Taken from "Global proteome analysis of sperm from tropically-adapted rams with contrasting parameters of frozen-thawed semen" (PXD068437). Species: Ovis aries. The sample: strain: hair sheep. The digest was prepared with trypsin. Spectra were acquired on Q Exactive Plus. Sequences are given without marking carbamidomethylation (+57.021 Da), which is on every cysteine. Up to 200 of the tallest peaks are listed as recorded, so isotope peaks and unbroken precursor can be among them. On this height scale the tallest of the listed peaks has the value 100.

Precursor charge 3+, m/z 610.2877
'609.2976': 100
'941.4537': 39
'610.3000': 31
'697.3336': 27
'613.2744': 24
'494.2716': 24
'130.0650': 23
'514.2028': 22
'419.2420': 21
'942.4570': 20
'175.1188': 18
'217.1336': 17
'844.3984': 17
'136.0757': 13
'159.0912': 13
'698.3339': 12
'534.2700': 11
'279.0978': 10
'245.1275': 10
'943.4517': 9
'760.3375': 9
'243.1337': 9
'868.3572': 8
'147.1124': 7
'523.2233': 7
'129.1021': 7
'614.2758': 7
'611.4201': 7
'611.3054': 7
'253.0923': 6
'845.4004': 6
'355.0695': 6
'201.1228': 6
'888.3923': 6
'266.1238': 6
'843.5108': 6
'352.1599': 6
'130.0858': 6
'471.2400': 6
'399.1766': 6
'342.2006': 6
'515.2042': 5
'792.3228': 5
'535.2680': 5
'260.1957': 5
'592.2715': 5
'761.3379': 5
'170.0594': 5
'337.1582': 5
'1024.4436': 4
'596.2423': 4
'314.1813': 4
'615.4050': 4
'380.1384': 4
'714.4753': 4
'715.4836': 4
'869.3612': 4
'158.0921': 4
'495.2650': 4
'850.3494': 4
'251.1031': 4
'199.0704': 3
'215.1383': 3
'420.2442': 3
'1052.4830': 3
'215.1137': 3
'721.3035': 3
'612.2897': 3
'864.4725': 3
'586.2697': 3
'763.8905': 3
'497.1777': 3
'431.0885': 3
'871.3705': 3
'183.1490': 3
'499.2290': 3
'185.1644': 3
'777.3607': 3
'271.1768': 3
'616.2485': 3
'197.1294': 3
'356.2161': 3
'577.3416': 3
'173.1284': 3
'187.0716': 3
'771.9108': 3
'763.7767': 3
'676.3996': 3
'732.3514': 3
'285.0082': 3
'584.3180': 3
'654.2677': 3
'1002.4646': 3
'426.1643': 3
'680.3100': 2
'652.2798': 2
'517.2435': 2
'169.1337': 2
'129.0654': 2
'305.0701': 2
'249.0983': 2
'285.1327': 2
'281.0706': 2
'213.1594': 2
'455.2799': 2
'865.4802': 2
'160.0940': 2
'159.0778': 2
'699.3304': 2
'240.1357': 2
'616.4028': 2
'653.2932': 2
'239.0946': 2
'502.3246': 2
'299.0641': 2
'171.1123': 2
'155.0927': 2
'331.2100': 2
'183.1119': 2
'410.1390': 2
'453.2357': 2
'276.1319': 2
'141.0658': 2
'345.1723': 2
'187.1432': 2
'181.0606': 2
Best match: NFHDVFQPFYDMIR
Certainty: confident, 99%
Matched intensity: 43%
Backbone bonds with an ion: 10 of 13
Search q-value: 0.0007
Measured neutral mass: 1827.841 Da
Specificity: one end was not made by the enzyme
Order not shown by the fragments: N1-H3, M12-I13
Peak identities: [(175.1188, "y(1)"), (419.2420, "y(3)"), (534.2700, "y(4)"), (697.3336, "y(5)"), (844.3984, "y(6)"), (941.4537, "y(7)"), (399.1766, "b(3)"), (514.2028, "b(4)"), (613.2744, "b(5)"), (760.3375, "b(6)"), (888.3923, "b(7)"), (158.0921, "y(1)-17"), (271.1768, "y(2)-17"), (517.2435, "y(4)-17"), (680.3100, "y(5)-17"), (1052.4830, "y(8)-17"), (497.1777, "b(4)-17"), (596.2423, "b(5)-17"), (871.3705, "b(7)-17"), (217.1336, "PF-28 internal"), (245.1275, "PF internal"), (251.1031, "YD-28 internal"), (253.0923, "HD internal"), (276.1319, "FQ internal"), (279.0978, "YD internal"), (285.1327, "FH internal"), (352.1599, "HDV internal"), (410.1390, "YDM internal"), (426.1643, "FYD internal"), (499.2290, "FHDV internal"), (523.2233, "YDMI internal"), (136.0757, "imm(Y)"), (420.2442, "y(3)+i"), (515.2042, "b(4)+i"), (614.2758, "b(5)+i"), (698.3339, "y(5)+i"), (761.3379, "b(6)+i"), (845.4004, "y(6)+i"), (942.4570, "y(7)+i")]